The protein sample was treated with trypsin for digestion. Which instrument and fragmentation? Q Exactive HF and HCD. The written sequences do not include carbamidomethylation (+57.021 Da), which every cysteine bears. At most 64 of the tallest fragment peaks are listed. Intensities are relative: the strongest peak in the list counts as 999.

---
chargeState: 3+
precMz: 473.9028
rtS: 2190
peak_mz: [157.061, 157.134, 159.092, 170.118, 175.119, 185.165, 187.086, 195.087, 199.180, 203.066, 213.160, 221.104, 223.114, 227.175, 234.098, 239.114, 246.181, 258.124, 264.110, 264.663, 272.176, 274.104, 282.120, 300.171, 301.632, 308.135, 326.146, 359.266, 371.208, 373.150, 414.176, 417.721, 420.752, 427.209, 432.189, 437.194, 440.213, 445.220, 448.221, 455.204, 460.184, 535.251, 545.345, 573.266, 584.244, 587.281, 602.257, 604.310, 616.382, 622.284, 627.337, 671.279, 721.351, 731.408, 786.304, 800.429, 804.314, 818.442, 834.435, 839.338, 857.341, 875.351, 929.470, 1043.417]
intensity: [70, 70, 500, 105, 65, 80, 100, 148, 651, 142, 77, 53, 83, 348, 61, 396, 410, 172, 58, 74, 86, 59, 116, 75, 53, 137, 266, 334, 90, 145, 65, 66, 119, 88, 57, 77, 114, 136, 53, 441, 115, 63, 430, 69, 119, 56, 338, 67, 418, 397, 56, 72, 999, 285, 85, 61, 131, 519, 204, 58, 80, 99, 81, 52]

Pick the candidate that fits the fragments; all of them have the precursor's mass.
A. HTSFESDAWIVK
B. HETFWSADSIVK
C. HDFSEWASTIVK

Candidate A: HTSFESDAWIVK. Count of matched b and y ions: 12 for A, 2 for B and 2 for C.

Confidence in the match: firm, 99%
Peak labels: 159.092 -> imm W, 185.165 -> int. IV-CO, 203.066 -> int. SD, 213.160 -> int. IV, 221.104 -> b_2-H2O, 239.114 -> b_2, 246.181 -> y_2, 258.124 -> int. AW, 264.663 -> y_4-NH3(2+), 272.176 -> int. WI-CO, 274.104 -> int. SDA, 300.171 -> int. WI, 301.632 -> b_5(2+), 308.135 -> b_3-H2O, 326.146 -> b_3, 359.266 -> y_3, 371.208 -> int. AWI, 373.150 -> int. DAW, 455.204 -> b_4-H2O, 460.184 -> int. SDAW, 545.345 -> y_4, 584.244 -> b_5-H2O, 602.257 -> b_5, 616.382 -> y_5, 671.279 -> b_6-H2O, 731.408 -> y_6, 786.304 -> b_7-H2O, 800.429 -> y_7-H2O, 804.314 -> b_7, 818.442 -> y_7, 857.341 -> b_8-H2O, 875.351 -> b_8, 929.470 -> y_8-H2O, 1043.417 -> b_9-H2O